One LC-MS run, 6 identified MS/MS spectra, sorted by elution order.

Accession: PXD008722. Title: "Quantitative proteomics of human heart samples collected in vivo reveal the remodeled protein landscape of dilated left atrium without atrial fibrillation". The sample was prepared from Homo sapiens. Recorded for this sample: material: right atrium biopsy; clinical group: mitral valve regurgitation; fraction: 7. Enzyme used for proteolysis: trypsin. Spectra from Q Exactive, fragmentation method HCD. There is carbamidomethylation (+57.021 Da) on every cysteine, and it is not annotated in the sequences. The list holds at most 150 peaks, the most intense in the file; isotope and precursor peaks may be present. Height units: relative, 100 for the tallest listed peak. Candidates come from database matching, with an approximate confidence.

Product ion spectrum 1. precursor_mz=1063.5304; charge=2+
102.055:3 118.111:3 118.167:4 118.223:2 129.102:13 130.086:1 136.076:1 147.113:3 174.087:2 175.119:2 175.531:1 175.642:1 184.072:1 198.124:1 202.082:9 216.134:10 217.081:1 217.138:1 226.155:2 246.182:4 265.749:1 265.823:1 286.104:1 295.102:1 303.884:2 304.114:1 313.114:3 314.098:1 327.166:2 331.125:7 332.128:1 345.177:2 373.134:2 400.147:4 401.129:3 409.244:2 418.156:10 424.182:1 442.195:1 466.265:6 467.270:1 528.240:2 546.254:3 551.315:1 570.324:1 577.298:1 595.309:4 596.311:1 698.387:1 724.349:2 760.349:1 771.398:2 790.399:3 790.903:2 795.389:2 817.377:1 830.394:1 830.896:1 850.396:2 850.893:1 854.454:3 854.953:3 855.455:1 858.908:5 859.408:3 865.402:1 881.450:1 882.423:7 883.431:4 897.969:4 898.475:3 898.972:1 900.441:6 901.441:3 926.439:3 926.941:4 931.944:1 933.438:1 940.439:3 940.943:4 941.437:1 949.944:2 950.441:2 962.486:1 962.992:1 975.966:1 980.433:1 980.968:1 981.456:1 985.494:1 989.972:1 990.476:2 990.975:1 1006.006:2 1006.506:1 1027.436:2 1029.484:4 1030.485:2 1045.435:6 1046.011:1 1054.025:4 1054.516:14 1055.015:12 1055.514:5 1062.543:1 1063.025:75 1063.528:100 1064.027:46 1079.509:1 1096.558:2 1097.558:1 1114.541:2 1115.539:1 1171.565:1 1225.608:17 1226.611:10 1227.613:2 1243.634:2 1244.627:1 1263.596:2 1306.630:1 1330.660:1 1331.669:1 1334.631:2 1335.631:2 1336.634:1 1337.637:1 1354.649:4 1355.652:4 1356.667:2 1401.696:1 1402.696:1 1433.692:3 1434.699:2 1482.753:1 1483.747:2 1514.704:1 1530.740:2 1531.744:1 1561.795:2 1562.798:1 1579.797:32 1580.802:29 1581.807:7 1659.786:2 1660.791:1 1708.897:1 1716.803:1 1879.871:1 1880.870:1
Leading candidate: NSESKPKEPVFSAEEGYVK isolated at M+1
How sure: confident, 99%
Other possibilities: nothing close
PTMs: none
Protein: Echinoderm microtubule-associated protein-like 1 (EML1, O00423)
Protein positions: 170-188
Peak labels: [(102.055, "imm. E"), (129.102, "y(1)-H2O"), (130.086, "y(1)-NH3"), (136.076, "imm. Y"), (147.113, "y(1)"), (174.087, "a(2)"), (184.072, "b(2)-H2O"), (198.124, "int. SK-H2O"), (202.082, "b(2)"), (216.134, "int. SK"), (217.081, "int. SE"), (217.138, "int. SK iso1"), (226.155, "int. KP"), (246.182, "y(2)"), (286.104, "int. SES-H2O"), (304.114, "int. SES"), (313.114, "b(3)-H2O"), (314.098, "b(3)-NH3"), (327.166, "int. ESK-H2O"), (331.125, "b(3)"), (332.128, "b(3) iso1"), (345.177, "int. ESK"), (400.147, "b(4)-H2O"), (401.129, "b(4)-NH3"), (409.244, "y(3)"), (418.156, "b(4)"), (466.265, "y(4)"), (467.270, "y(4) iso1"), (528.240, "b(5)-H2O"), (546.254, "b(5)"), (551.315, "int. PKEPV"), (577.298, "y(5)-H2O"), (595.309, "y(5)"), (596.311, "y(5) iso1"), (698.387, "int. PKEPVF"), (724.349, "y(6)"), (771.398, "b(7)"), (790.399, "y(14)++"), (790.903, "y(14)++ iso1"), (795.389, "y(7)"), (830.394, "b(15)++"), (830.896, "b(15)++ iso1"), (850.396, "b(16)-NH3++"), (850.893, "b(16)-NH3++ iso1"), (854.454, "y(15)++"), (854.953, "y(15)++ iso1"), (855.455, "y(15)++ iso2"), (858.908, "b(16)++"), (859.408, "b(16)++ iso1"), (865.402, "y(8)-NH3"), (882.423, "y(8)"), (883.431, "y(8) iso1"), (897.969, "y(16)++"), (898.475, "y(16)++ iso1"), (898.972, "y(16)++ iso2"), (900.441, "b(8)"), (901.441, "b(8) iso1"), (940.439, "b(17)++"), (940.943, "b(17)++ iso1"), (941.437, "b(17)++ iso2"), (962.486, "y(17)++"), (962.992, "y(17)++ iso1"), (980.968, "b(18)-H2O++"), (981.456, "b(18)-NH3++"), (989.972, "b(18)++"), (990.476, "b(18)++ iso1"), (990.975, "b(18)++ iso2"), (1006.006, "y(18)++"), (1006.506, "y(18)++ iso1"), (1029.484, "y(9)"), (1030.485, "y(9) iso1"), (1054.025, "precursor-H2O++"), (1054.516, "precursor-NH3++"), (1055.015, "precursor-NH3++ iso1"), (1055.514, "precursor-NH3++ iso2"), (1063.025, "precursor++"), (1063.528, "precursor++ iso1"), (1064.027, "precursor++ iso2"), (1096.558, "b(10)"), (1097.558, "b(10) iso1"), (1225.608, "y(11)"), (1226.611, "y(11) iso1"), (1227.613, "y(11) iso2"), (1243.634, "b(11)"), (1244.627, "b(11) iso1"), (1330.660, "b(12)"), (1331.669, "b(12) iso1"), (1354.649, "y(12)"), (1355.652, "y(12) iso1"), (1356.667, "y(12) iso2"), (1401.696, "b(13)"), (1402.696, "b(13) iso1"), (1482.753, "y(13)"), (1483.747, "y(13) iso1"), (1530.740, "b(14)"), (1531.744, "b(14) iso1"), (1561.795, "y(14)-H2O"), (1562.798, "y(14)-H2O iso1"), (1579.797, "y(14)"), (1580.802, "y(14) iso1"), (1581.807, "y(14) iso2"), (1659.786, "b(15)"), (1660.791, "b(15) iso1"), (1716.803, "b(16)"), (1879.871, "b(17)"), (1880.870, "b(17) iso1")]

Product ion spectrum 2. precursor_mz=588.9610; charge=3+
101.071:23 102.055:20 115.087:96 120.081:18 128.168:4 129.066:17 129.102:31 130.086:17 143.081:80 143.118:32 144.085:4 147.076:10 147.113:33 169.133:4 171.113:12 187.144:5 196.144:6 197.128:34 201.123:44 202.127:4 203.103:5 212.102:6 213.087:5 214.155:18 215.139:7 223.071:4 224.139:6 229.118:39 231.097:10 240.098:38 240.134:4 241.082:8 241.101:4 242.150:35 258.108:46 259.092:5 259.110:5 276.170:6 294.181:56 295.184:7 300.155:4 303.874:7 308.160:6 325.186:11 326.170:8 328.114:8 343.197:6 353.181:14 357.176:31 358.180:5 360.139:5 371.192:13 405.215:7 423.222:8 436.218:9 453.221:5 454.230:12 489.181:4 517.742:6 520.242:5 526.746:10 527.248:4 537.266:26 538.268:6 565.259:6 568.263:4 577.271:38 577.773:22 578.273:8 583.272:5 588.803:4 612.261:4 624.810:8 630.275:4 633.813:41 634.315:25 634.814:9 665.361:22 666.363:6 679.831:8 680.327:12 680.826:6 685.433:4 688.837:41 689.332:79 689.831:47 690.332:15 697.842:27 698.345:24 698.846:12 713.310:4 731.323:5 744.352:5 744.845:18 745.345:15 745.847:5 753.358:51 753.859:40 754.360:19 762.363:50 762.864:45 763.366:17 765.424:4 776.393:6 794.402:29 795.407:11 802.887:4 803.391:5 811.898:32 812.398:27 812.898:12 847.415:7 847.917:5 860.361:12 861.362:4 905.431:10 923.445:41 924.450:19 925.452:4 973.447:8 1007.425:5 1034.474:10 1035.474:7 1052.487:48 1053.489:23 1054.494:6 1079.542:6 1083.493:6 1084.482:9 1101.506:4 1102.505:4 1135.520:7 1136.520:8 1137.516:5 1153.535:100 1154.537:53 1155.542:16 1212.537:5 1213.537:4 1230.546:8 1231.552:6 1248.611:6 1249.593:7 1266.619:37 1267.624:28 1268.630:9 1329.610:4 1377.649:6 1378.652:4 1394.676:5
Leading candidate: AAVEQLTEEQ[Deamidated]KNEFK
How sure: confident, 99%
Other possibilities: nothing close
PTMs: deamidation on Q10
Precursor mass error: +1.9 ppm
Protein: Troponin C, slow skeletal and cardiac muscles (TNNC1, P63316)
Protein positions: 7-21
Peak labels: [(101.071, "imm. Q"), (102.055, "imm. E"), (115.087, "a(2)"), (120.081, "imm. F"), (129.102, "y(1)-H2O"), (130.086, "y(1)-NH3"), (143.081, "b(2)"), (143.118, "int. AV-CO"), (144.085, "b(2) iso1"), (147.113, "y(1)"), (171.113, "int. AV"), (187.144, "int. LT-CO"), (197.128, "int. LT-H2O"), (201.123, "int. VE-CO"), (202.127, "int. VE-CO iso1"), (203.103, "int. TE-CO"), (213.087, "int. TE-H2O"), (214.155, "a(3)"), (215.139, "int. LT"), (224.139, "b(3)-H2O"), (229.118, "int. VE"), (231.097, "int. TE"), (240.098, "int. EQ-H2O"), (241.082, "int. EE-H2O"), (241.101, "int. EQ-H2O iso1"), (242.150, "b(3)"), (258.108, "int. EQ"), (259.092, "int. EE"), (259.110, "int. EQ iso1"), (276.170, "y(2)-H2O"), (294.181, "y(2)"), (295.184, "y(2) iso1"), (300.155, "int. AVE"), (343.197, "a(4)"), (353.181, "b(4)-H2O"), (357.176, "int. VEQ"), (358.180, "int. VEQ iso1"), (360.139, "int. TEE"), (371.192, "b(4)"), (405.215, "y(3)-H2O"), (423.222, "y(3)"), (453.221, "y(7)-H2O++"), (489.181, "int. TEEQ[Deamidated]"), (517.742, "y(8)-H2O++"), (520.242, "y(4)-NH3"), (526.746, "y(8)++"), (527.248, "y(8)++ iso1"), (537.266, "y(4)"), (538.268, "y(4) iso1"), (568.263, "y(9)-H2O++"), (577.271, "y(9)++"), (577.773, "y(9)++ iso1"), (578.273, "y(9)++ iso2"), (624.810, "y(10)-H2O++"), (633.813, "y(10)++"), (634.315, "y(10)++ iso1"), (634.814, "y(10)++ iso2"), (665.361, "y(5)"), (666.363, "y(5) iso1"), (688.837, "y(11)-H2O++"), (689.332, "y(11)-NH3++"), (689.831, "y(11)-NH3++ iso1"), (690.332, "y(11)-NH3++ iso2"), (697.842, "y(11)++"), (698.345, "y(11)++ iso1"), (698.846, "y(11)++ iso2"), (753.358, "y(12)-H2O++"), (753.859, "y(12)-H2O++ iso1"), (754.360, "y(12)-H2O++ iso2"), (762.363, "y(12)++"), (762.864, "y(12)++ iso1"), (763.366, "y(12)++ iso2"), (776.393, "y(6)-H2O"), (794.402, "y(6)"), (795.407, "y(6) iso1"), (802.887, "y(13)-H2O++"), (803.391, "y(13)-NH3++"), (811.898, "y(13)++"), (812.398, "y(13)++ iso1"), (812.898, "y(13)++ iso2"), (847.415, "y(14)++"), (847.917, "y(14)++ iso1"), (905.431, "y(7)-H2O"), (923.445, "y(7)"), (924.450, "y(7) iso1"), (925.452, "y(7) iso2"), (1034.474, "y(8)-H2O"), (1035.474, "y(8)-H2O iso1"), (1052.487, "y(8)"), (1053.489, "y(8) iso1"), (1054.494, "y(8) iso2"), (1135.520, "y(9)-H2O"), (1136.520, "y(9)-H2O iso1"), (1137.516, "y(9)-H2O iso2"), (1153.535, "y(9)"), (1154.537, "y(9) iso1"), (1155.542, "y(9) iso2"), (1248.611, "y(10)-H2O"), (1249.593, "y(10)-NH3"), (1266.619, "y(10)"), (1267.624, "y(10) iso1"), (1268.630, "y(10) iso2"), (1377.649, "y(11)-NH3"), (1378.652, "y(11)-NH3 iso1"), (1394.676, "y(11)")]

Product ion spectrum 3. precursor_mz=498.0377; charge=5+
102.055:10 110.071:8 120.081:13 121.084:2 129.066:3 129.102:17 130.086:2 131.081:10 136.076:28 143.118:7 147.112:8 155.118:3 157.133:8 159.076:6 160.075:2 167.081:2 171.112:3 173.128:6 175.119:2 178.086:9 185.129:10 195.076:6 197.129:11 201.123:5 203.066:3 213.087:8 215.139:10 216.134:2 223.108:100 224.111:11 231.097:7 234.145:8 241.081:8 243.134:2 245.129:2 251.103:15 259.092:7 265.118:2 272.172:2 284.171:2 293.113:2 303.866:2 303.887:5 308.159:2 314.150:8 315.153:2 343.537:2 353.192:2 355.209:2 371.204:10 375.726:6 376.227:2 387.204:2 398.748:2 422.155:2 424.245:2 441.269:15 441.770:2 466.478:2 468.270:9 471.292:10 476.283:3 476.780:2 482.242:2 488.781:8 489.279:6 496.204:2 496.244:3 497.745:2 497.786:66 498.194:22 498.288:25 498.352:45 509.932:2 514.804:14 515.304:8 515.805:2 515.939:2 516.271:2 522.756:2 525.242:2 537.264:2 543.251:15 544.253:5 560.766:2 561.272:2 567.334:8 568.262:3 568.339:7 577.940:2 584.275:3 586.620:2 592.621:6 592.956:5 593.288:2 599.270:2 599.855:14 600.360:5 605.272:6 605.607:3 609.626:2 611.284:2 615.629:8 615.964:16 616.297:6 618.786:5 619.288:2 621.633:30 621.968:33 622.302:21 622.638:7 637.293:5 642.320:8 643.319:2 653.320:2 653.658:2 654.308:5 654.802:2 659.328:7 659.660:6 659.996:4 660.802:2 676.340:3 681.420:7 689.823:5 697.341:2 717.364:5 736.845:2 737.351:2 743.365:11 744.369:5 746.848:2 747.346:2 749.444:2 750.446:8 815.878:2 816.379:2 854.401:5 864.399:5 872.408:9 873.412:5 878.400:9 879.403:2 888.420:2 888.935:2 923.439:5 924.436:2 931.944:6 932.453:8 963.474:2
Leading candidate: SYEEISDDERFKIETVGDHSK isolated at M+2
How sure: confident, 99%
Other possibilities: nothing close
PTMs: none
Protein: Myomesin-2 (MYOM2, P54296)
Protein positions: 946-966
Peak labels: [(102.055, "imm. E"), (110.071, "imm. H"), (120.081, "imm. F"), (121.084, "imm. F iso1"), (129.102, "y(1)-H2O"), (130.086, "y(1)-NH3"), (136.076, "imm. Y"), (147.112, "y(1)"), (173.128, "int. IS-CO"), (201.123, "int. IS"), (203.066, "int. SD"), (213.087, "int. ET-H2O"), (215.139, "int. EI-CO"), (216.134, "y(2)-H2O"), (223.108, "a(2)"), (224.111, "a(2) iso1"), (231.097, "int. ET"), (234.145, "y(2)"), (241.081, "int. EE-H2O"), (243.134, "int. EI"), (251.103, "b(2)"), (259.092, "int. EE"), (265.118, "int. YE-CO"), (293.113, "int. YE"), (353.192, "y(3)-H2O"), (371.204, "y(3)"), (422.155, "int. YEE"), (515.939, "y(13)+++"), (516.271, "y(13)+++ iso1"), (525.242, "y(5)-H2O"), (543.251, "y(5)"), (544.253, "y(5) iso1"), (592.621, "y(15)+++"), (592.956, "y(15)+++ iso1"), (593.288, "y(15)+++ iso2"), (621.633, "y(16)+++"), (621.968, "y(16)+++ iso1"), (622.302, "y(16)+++ iso2"), (622.638, "y(16)+++ iso3"), (642.320, "y(6)"), (643.319, "y(6) iso1"), (659.328, "y(17)+++"), (659.660, "y(17)+++ iso1"), (659.996, "y(17)+++ iso2"), (743.365, "y(7)"), (744.369, "y(7) iso1"), (854.401, "y(8)-H2O"), (872.408, "y(8)"), (873.412, "y(8) iso1"), (888.420, "y(15)++"), (923.439, "y(16)-NH3++"), (931.944, "y(16)++"), (932.453, "y(16)++ iso1")]

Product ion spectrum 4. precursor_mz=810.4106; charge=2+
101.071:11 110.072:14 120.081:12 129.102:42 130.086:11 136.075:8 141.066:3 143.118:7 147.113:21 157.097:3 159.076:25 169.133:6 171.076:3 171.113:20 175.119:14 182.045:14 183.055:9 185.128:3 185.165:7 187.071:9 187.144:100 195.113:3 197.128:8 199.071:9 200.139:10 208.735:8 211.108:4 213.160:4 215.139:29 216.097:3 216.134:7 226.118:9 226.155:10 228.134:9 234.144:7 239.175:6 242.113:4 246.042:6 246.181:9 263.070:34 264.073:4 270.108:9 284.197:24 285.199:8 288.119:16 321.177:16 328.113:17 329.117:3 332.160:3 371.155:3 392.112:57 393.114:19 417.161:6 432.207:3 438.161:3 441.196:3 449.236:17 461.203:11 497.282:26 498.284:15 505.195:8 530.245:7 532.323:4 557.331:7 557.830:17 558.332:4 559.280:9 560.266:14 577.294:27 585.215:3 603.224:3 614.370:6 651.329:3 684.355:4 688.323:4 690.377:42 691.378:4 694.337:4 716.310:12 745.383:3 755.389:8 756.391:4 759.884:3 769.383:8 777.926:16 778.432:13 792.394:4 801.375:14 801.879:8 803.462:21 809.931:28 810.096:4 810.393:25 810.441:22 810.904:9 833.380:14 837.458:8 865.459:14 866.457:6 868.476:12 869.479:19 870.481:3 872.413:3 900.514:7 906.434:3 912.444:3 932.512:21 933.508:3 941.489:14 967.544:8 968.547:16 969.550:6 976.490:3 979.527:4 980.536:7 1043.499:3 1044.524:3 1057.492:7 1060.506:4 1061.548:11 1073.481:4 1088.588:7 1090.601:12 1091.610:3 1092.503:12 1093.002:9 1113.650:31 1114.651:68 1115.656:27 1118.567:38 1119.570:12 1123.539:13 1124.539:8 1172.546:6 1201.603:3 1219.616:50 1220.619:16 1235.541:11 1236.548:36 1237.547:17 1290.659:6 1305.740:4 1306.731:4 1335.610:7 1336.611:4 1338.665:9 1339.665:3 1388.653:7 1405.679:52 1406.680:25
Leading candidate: TLN[Deamidated]ATGEEIIQQSSK
How sure: confident, 99%
Other possibilities: nothing close
PTMs: deamidation on N3
Precursor mass error: +1.0 ppm
Protein: Dystrophin (DMD, P11532)
Protein positions: 2161-2175
Peak labels: [(101.071, "imm. Q"), (129.102, "y(1)-H2O"), (130.086, "y(1)-NH3"), (147.113, "y(1)"), (187.144, "a(2)"), (197.128, "b(2)-H2O"), (215.139, "b(2)"), (216.134, "y(2)-H2O"), (234.144, "y(2)"), (270.108, "int. N[Deamidated]AT-H2O"), (288.119, "int. N[Deamidated]AT"), (321.177, "y(3)"), (417.161, "int. TGEE"), (432.207, "y(4)-NH3"), (449.236, "y(4)"), (560.266, "y(5)-NH3"), (577.294, "y(5)"), (690.377, "y(6)"), (691.378, "y(6) iso1"), (694.337, "y(13)-H2O++"), (759.884, "y(14)++"), (803.462, "y(7)"), (932.512, "y(8)"), (933.508, "y(8) iso1"), (1044.524, "y(9)-NH3"), (1061.548, "y(9)"), (1118.567, "y(10)"), (1119.570, "y(10) iso1"), (1201.603, "y(11)-H2O"), (1219.616, "y(11)"), (1220.619, "y(11) iso1"), (1290.659, "y(12)"), (1388.653, "y(13)-NH3"), (1405.679, "y(13)"), (1406.680, "y(13) iso1")]

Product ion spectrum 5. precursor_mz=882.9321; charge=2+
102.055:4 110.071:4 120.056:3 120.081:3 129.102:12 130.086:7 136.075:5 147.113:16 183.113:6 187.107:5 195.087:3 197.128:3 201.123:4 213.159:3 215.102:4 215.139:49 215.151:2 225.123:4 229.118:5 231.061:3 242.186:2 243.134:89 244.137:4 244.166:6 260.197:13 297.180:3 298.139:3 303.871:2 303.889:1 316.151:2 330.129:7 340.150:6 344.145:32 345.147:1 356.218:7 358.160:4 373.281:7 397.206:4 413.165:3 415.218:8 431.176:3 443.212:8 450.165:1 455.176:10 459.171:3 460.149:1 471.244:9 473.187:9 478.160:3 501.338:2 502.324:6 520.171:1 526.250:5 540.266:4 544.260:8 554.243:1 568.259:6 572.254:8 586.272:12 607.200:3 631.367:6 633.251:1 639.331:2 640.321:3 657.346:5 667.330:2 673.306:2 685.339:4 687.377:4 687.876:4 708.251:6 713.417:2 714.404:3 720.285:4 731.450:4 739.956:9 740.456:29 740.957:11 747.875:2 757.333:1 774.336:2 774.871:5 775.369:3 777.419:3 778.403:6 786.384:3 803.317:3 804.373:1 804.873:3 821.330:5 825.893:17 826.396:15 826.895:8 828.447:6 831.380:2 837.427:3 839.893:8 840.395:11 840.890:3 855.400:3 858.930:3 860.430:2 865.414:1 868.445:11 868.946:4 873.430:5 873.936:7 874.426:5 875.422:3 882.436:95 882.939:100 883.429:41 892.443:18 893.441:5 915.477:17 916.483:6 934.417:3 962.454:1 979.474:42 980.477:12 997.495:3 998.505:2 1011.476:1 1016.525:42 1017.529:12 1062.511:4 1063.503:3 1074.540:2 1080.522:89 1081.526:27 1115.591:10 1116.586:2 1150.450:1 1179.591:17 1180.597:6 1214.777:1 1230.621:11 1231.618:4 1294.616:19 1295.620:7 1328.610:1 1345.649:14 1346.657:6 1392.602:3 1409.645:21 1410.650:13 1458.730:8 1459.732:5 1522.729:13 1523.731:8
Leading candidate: LELDDVTSNM[Oxidation]EQ[Deamidated]IIK
How sure: confident, 98%
Other possibilities: nothing close
PTMs: oxidation on M10 and deamidation on Q12
Precursor mass error: -0.1 ppm
Peak labels: [(102.055, "imm. E"), (129.102, "y(1)-H2O"), (130.086, "y(1)-NH3"), (147.113, "y(1)"), (183.113, "int. VT-H2O"), (187.107, "int. DV-CO"), (201.123, "int. VT"), (215.102, "int. DV"), (215.139, "a(2)"), (225.123, "b(2)-H2O"), (229.118, "int. LD"), (231.061, "int. DD"), (242.186, "y(2)-H2O"), (243.134, "b(2)"), (244.137, "b(2) iso1"), (260.197, "y(2)"), (298.139, "int. DVT-H2O"), (316.151, "int. DVT"), (330.129, "int. DDV"), (340.150, "int. ELD-H2O"), (344.145, "int. LDD"), (345.147, "int. LDD iso1"), (356.218, "b(3)"), (358.160, "int. ELD"), (373.281, "y(3)"), (431.176, "int. DDVT"), (443.212, "int. LDDV"), (450.165, "int. TSNM[Oxidation]"), (471.244, "b(4)"), (473.187, "int. ELDD"), (478.160, "int. SNM[Oxidation]E"), (502.324, "y(4)"), (520.171, "int. NM[Oxidation]EQ[Deamidated]"), (568.259, "b(5)-H2O"), (586.272, "b(5)"), (631.367, "y(5)"), (657.346, "a(6)"), (667.330, "b(6)-H2O"), (685.339, "b(6)"), (714.404, "y(6)-CH4SO"), (778.403, "y(6)"), (786.384, "b(7)"), (828.447, "y(7)-CH4SO"), (892.443, "y(7)"), (893.441, "y(7) iso1"), (915.477, "y(8)-CH4SO"), (916.483, "y(8)-CH4SO iso1"), (962.454, "y(8)-NH3"), (979.474, "y(8)"), (980.477, "y(8) iso1"), (1016.525, "y(9)-CH4SO"), (1017.529, "y(9)-CH4SO iso1"), (1062.511, "y(9)-H2O"), (1080.522, "y(9)"), (1081.526, "y(9) iso1"), (1115.591, "y(10)-CH4SO"), (1116.586, "y(10)-CH4SO iso1"), (1179.591, "y(10)"), (1180.597, "y(10) iso1"), (1230.621, "y(11)-CH4SO"), (1231.618, "y(11)-CH4SO iso1"), (1294.616, "y(11)"), (1295.620, "y(11) iso1"), (1345.649, "y(12)-CH4SO"), (1346.657, "y(12)-CH4SO iso1"), (1409.645, "y(12)"), (1410.650, "y(12) iso1"), (1458.730, "y(13)-CH4SO"), (1459.732, "y(13)-CH4SO iso1"), (1522.729, "y(13)"), (1523.731, "y(13) iso1")]

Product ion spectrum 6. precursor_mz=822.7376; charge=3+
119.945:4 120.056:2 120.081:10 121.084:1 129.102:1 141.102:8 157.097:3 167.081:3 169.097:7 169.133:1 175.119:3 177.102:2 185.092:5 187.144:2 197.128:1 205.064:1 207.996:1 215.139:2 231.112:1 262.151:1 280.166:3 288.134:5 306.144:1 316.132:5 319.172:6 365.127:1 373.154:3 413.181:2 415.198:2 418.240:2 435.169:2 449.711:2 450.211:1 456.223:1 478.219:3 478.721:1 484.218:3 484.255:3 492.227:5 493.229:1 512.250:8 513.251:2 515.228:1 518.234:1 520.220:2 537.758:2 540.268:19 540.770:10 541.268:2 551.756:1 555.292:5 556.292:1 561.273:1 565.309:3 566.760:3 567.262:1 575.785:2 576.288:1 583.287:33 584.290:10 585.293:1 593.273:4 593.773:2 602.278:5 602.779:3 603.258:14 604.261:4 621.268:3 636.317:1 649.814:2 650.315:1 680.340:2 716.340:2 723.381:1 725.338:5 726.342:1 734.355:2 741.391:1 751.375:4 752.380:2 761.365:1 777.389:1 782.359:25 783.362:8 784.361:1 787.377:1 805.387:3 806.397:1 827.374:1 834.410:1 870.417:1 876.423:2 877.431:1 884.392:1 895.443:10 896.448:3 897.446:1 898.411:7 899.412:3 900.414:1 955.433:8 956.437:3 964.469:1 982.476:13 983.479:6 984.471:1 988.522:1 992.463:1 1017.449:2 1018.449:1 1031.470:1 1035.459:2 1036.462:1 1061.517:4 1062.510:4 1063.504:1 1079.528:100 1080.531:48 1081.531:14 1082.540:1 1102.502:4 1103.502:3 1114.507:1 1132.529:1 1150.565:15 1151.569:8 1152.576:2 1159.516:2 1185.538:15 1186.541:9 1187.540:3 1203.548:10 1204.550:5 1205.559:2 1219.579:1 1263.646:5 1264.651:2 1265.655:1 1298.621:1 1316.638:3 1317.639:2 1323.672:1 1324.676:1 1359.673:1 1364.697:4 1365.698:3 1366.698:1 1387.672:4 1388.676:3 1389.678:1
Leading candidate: APPW[Dioxidation]VPAM[Oxidation]GFTLAPSLGCFVGSR
How sure: probable, 85%
Other possibilities: nothing close
PTMs: dioxidation on W4 and oxidation on M8
Precursor mass error: +1.5 ppm
Protein: Translocator protein (TSPO, P30536)
Protein positions: 2-24
Peak labels: [(120.081, "imm. F"), (121.084, "imm. F iso1"), (129.102, "int. VG-CO"), (141.102, "a(2)"), (157.097, "int. VG"), (167.081, "int. PS-H2O"), (169.097, "b(2)"), (169.133, "int. VP-CO"), (175.119, "y(1)"), (185.092, "int. PS"), (187.144, "int. TL-CO"), (197.128, "int. VP"), (205.064, "int. M[Oxidation]G"), (215.139, "int. TL"), (262.151, "y(2)"), (288.134, "int. GFT-H2O"), (306.144, "int. GFT"), (316.132, "int. PAM[Oxidation]"), (319.172, "y(3)"), (365.127, "int. GCF"), (373.154, "int. PAM[Oxidation]G"), (413.181, "int. PPW[Dioxidation]"), (415.198, "int. PW[Dioxidation]V"), (418.240, "y(4)"), (456.223, "a(4)"), (484.218, "b(4)"), (512.250, "int. PPW[Dioxidation]V"), (513.251, "int. PPW[Dioxidation]V iso1"), (515.228, "int. PSLGC"), (520.220, "int. PAM[Oxidation]GF"), (540.268, "y(10)++"), (540.770, "y(10)++ iso1"), (541.268, "y(10)++ iso2"), (555.292, "a(5)"), (556.292, "a(5) iso1"), (565.309, "y(5)"), (575.785, "y(11)++"), (576.288, "y(11)++ iso1"), (583.287, "b(5)"), (584.290, "b(5) iso1"), (585.293, "b(5) iso2"), (621.268, "int. PAM[Oxidation]GFT"), (680.340, "b(6)"), (723.381, "a(7)"), (725.338, "y(6)"), (726.342, "y(6) iso1"), (734.355, "y(20)+++"), (751.375, "b(7)"), (752.380, "b(7) iso1"), (782.359, "y(7)"), (783.362, "y(7) iso1"), (784.361, "y(7) iso2"), (834.410, "b(8)-CH4SO"), (870.417, "a(8)"), (895.443, "y(8)"), (896.448, "y(8) iso1"), (897.446, "y(8) iso2"), (898.411, "b(8)"), (899.412, "b(8) iso1"), (900.414, "b(8) iso2"), (955.433, "b(9)"), (956.437, "b(9) iso1"), (964.469, "y(9)-H2O"), (982.476, "y(9)"), (983.479, "y(9) iso1"), (1061.517, "y(10)-H2O"), (1062.510, "y(10)-NH3"), (1079.528, "y(10)"), (1080.531, "y(10) iso1"), (1081.531, "y(10) iso2"), (1082.540, "y(10) iso3"), (1102.502, "b(10)"), (1103.502, "b(10) iso1"), (1150.565, "y(11)"), (1151.569, "y(11) iso1"), (1152.576, "y(11) iso2"), (1185.538, "b(11)-H2O"), (1186.541, "b(11)-H2O iso1"), (1187.540, "b(11)-H2O iso2"), (1203.548, "b(11)"), (1204.550, "b(11) iso1"), (1205.559, "b(11) iso2"), (1263.646, "y(12)"), (1264.651, "y(12) iso1"), (1265.655, "y(12) iso2"), (1298.621, "b(12)-H2O"), (1316.638, "b(12)"), (1317.639, "b(12) iso1"), (1323.672, "b(13)-CH4SO"), (1324.676, "b(13)-CH4SO iso1"), (1359.673, "a(13)"), (1364.697, "y(13)"), (1365.698, "y(13) iso1"), (1366.698, "y(13) iso2"), (1387.672, "b(13)"), (1388.676, "b(13) iso1"), (1389.678, "b(13) iso2")]